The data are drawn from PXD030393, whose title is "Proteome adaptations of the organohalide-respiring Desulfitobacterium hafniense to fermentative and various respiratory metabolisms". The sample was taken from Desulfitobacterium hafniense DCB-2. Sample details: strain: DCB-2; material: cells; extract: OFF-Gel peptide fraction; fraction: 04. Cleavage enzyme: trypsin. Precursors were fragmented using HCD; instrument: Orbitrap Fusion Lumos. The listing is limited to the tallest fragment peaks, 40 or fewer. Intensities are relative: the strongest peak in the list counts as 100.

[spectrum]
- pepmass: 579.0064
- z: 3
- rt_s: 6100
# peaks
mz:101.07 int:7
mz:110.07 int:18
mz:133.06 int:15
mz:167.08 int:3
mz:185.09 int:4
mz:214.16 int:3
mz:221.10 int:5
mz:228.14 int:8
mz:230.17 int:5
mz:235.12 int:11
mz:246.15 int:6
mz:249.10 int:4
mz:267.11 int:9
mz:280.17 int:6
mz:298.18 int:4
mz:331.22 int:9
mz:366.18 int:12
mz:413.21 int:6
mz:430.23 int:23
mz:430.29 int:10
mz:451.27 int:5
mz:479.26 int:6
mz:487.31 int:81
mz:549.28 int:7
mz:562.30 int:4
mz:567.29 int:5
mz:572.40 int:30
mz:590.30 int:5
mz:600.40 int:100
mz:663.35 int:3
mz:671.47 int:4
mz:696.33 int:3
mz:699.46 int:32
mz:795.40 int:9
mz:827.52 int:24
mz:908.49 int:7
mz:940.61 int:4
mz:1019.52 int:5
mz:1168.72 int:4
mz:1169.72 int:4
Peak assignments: 133.06 [y1], 246.15 [y2], 430.23 [y4], 567.29 [y5], 696.33 [y6], 795.40 [y7], 908.49 [y8], 331.22 [b1], 430.29 [b2], 487.31 [b3], 600.40 [b4], 699.46 [b5], 827.52 [b6], 940.61 [b7], 1168.72 [b9], 228.14 [y2-H2O], 413.21 [y4-NH3], 549.28 [y5-H2O], 1019.52 [y9-NH3], 572.40 [a4], 671.47 [a5], 167.08 [internal-PS-H2O], 185.09 [internal-PS], 235.12 [internal-HP], 249.10 [internal-EH-H2O], 267.11 [internal-EH], 280.17 [internal-PSL-H2O], 298.18 [internal-PSL], 366.18 [internal-VEH], 479.26 [internal-IVEH], 101.07 [imm Q], 110.07 [imm H], 230.17 [cleaved tag], 1169.72 [b9 isotope]
Top candidate: (+229.16)-TVGIVQIVEHPSLN - 99%
Molecular formula: C75[13C]4H132N19[15N]O23 | Explained intensity: 95% | Bond coverage: 12 of 13 | Protein match: ABC transporter substrate-binding protein (Dhaf_4553, B8FWQ6) | Protein positions: 35-48 | Taxon: Desulfitobacterium hafniense | Measured neutral mass: 1733.997 Da | Order taken from the database: P11-S12